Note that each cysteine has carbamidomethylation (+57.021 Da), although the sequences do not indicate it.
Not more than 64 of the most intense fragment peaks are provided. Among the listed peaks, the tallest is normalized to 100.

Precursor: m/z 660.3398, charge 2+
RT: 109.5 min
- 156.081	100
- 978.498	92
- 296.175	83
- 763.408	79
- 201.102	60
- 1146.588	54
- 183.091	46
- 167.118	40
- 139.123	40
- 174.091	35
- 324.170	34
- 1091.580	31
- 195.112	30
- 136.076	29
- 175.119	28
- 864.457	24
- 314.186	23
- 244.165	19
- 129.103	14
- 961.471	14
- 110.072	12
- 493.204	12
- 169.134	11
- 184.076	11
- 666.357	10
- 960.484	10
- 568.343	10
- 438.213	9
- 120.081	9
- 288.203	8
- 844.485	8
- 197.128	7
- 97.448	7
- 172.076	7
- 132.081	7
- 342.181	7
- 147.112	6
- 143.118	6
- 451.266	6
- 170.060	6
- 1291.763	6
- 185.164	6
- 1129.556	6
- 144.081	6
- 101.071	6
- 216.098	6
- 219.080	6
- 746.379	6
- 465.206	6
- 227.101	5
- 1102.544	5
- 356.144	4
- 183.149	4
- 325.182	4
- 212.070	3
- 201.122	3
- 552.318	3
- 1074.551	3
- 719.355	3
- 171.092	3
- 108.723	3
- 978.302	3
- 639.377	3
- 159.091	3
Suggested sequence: [+42.0106]-WLNTPNTYLR
Assignment confidence: likely, 80%
Other candidates: another sequence or form [unlikely, 20%]
Marked peaks: {"175.119": "y1", "288.203": "y2", "451.266": "y3", "552.318": "y4", "666.357": "y5", "763.408": "y6", "864.457": "y7", "978.498": "y8", "1091.580": "y9", "342.181": "b2", "746.379": "y6-NH3", "960.484": "y8-H2O", "961.471": "y8-NH3", "1074.551": "y9-NH3", "324.170": "b2-H2O", "438.213": "b3-H2O", "201.102": "a1", "314.186": "a2", "216.098": "NT internal", "136.076": "Y immonium", "159.091": "W immonium"}

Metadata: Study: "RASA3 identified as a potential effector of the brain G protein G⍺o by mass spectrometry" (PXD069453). Organism(s): Mus musculus. The sample: material: whole brain lysate immunoprecipitate; treatment: anti-Gαo IP, GTPγS; dose: 100 µM nucleotide; extract: gel plug in-gel tryptic digest. Protein cleavage by trypsin. Setup: Q Exactive Plus, HCD.